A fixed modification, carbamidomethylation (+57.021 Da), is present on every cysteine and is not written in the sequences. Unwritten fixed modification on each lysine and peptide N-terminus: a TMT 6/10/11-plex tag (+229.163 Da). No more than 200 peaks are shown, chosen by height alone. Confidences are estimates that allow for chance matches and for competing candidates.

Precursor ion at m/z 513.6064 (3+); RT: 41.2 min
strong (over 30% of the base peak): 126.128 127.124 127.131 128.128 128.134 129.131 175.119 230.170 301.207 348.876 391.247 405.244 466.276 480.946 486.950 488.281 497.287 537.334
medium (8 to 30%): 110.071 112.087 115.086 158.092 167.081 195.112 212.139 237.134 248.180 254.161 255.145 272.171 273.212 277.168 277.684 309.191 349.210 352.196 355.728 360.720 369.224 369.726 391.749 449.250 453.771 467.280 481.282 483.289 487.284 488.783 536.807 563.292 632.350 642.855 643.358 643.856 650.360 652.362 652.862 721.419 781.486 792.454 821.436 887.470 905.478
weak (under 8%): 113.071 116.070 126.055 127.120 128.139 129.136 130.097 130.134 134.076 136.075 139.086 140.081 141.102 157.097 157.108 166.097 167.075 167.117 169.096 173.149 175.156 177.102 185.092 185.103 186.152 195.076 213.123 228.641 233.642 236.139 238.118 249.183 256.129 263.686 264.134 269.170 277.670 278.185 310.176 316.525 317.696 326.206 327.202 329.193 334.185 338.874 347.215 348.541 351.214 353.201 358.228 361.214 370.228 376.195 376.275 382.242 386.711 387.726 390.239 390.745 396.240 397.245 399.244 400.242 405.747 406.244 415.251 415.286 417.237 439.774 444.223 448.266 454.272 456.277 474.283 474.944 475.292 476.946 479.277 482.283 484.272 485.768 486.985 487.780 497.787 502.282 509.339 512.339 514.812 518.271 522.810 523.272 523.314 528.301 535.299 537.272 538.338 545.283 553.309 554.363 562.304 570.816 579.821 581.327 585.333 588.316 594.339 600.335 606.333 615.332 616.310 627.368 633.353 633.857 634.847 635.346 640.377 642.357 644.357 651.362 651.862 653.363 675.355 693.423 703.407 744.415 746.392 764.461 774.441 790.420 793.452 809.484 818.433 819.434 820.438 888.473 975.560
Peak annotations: 175.12: y1 | 272.17: y2 | 369.22: y3 | 466.28: y4 | 233.64: y4++ | 301.21: b1 | 554.36: b3 | 277.68: b3++ | 809.48: b6 | 405.24: b6++ | 453.77: b7++ | 537.27: b8++ | 157.11: y1-H2O | 158.09: y1-NH3 | 254.16: y2-H2O | 255.15: y2-NH3 | 351.21: y3-H2O | 352.20: y3-NH3 | 448.27: y4-H2O | 449.25: y4-NH3 | 535.30: y5-H3PO4 | 632.35: y6-H3PO4 | 790.42: y8-H3PO4 | 887.47: y9-H3PO4 | 570.82: y11-H3PO4++ | 537.33: b3-NH3 | 269.17: b3-NH3++ | 317.70: b4-NH3++ | 721.42: b5-NH3 | 360.72: b5-H2O++ | 361.21: b5-NH3++ | 792.45: b6-NH3 | 396.24: b6-H2O++ | 975.56: b8-H3PO4 | 488.28: b8-H3PO4++ | 536.81: b9-H3PO4++ | 585.33: b10-H3PO4++ | 273.21: a1 | 781.49: a6 | 480.95: parent-H3PO4+++ | 141.10: int. AP-CO | 157.10: int. PS-CO | 167.08: int. PS-H2O | 167.12: int. PP-CO | 169.10: int. AP | 185.09: int. PS | 195.11: int. PP | 238.12: int. PSA-H2O | 256.13: int. PSA | 606.33: int. PRPSAP | 112.09: imm(R-NH3) | 230.17: whole tag | 126.13: reporter | 127.12: reporter | 127.12: reporter | 127.13: reporter | 128.13: reporter | 128.13: reporter | 128.14: reporter | 129.13: reporter | 129.14: reporter | 130.13: reporter | 278.19: b3++ isotope | 353.20: y3-NH3 isotope | 370.23: y3 isotope | 405.75: b6++ isotope | 454.27: b7++ isotope | 467.28: y4 isotope | 481.28: parent-H3PO4+++ isotope | 488.78: b8-H3PO4++ isotope | 538.34: b3-NH3 isotope | 633.35: y6-H3PO4 isotope | 793.45: b6-NH3 isotope | 888.47: y9-H3PO4 isotope
Interpretation: APRPSAPS[Phospho]PPPR - highly likely
Modified residues: phosphorylation on S8
Formula: C62[13C]4H109N19[15N]O20P
Error: +0.3 ppm
Intensity explained: 58%
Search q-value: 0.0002

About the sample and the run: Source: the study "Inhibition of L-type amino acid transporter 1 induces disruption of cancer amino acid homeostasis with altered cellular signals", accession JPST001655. Sample from Homo sapiens. Recorded for this sample: material: biliary tract cancer cells; strain: KKU-100; time: 15 min; extract: Fe(III)-IMAC phosphopeptide enrichment. Digest: trypsin. The instrument used was Q Exactive.